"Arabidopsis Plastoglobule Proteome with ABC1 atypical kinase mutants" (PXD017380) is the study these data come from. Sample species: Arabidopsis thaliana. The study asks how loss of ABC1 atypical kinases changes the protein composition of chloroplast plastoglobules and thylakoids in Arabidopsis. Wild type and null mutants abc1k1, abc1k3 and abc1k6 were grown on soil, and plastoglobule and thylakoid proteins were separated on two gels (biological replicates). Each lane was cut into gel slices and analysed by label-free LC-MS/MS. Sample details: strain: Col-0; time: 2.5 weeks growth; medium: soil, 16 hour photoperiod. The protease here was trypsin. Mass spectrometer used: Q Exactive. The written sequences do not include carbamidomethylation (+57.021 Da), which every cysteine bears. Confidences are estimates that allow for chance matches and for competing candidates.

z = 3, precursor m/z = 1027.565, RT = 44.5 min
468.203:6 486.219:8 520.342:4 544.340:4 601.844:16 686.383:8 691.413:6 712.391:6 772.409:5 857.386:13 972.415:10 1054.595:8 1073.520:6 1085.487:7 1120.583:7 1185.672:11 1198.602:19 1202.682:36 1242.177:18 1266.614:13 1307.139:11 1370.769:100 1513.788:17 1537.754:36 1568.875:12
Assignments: y5 544.340, y6 691.413, y11 1202.682, y11++ 601.844, y13 1370.769, y15 1568.875, b5 486.219, b7 712.391, b10 1054.595, b5-H2O 468.203
Putative IDs:
#1 AEIGDLITQLESKNPTPAPTEALFLLNGK (0.90)
PTMs: none
Theoretical neutral mass: 3079.6441 Da
Precursor neutral mass: 3079.673 Da